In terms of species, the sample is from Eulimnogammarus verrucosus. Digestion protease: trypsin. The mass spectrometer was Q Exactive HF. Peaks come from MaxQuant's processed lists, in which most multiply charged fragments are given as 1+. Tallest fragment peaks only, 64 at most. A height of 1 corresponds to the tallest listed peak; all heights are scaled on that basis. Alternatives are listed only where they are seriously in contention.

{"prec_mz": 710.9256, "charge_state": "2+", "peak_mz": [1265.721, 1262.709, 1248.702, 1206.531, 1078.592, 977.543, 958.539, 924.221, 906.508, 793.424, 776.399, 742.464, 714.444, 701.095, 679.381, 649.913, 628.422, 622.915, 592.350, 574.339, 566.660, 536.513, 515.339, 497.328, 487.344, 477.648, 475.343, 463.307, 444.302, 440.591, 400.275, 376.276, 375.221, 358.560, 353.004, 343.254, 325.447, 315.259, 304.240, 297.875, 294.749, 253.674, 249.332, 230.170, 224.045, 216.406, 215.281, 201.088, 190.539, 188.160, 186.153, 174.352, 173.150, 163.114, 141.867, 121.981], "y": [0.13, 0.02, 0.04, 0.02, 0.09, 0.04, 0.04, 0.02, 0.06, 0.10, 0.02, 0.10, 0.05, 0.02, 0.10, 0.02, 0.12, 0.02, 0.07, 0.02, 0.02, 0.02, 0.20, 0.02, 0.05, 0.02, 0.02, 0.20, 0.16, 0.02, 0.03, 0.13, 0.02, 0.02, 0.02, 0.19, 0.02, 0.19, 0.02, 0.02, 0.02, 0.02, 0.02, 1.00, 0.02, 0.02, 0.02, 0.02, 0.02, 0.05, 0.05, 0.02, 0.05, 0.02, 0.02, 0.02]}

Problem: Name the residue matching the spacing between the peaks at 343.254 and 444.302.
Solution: The gap equals 101.048 and corresponds to threonine (T), which has a residue mass of 101.048.

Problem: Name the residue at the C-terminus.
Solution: K, lysine.

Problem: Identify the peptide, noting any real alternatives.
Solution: [+229.1629]-ITALNSESK[+229.1629], 99%

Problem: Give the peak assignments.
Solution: 230.170 -> tag ion, 515.339 -> b3, 463.307 -> y2, 343.254 -> b1, 315.259 -> a1, 444.302 -> b2, 376.276 -> y1, 628.422 -> b4, 679.381 -> y4, 742.464 -> b5, 793.424 -> y5, 1078.592 -> y8, 592.350 -> y3, 906.508 -> y6, 487.344 -> a3, 958.539 -> b7, 977.543 -> y7, 497.328 -> b3-H2O, 776.399 -> y5-NH3, 574.339 -> y3-H2O

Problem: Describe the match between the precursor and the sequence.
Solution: m/z (calc) = 710.9242; error = +1.9 ppm.

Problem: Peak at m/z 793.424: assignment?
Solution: The m/z 793.424 peak is y5, meaning the last 5 residues (NSESK), charge 1+.

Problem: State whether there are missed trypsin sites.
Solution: No missed sites.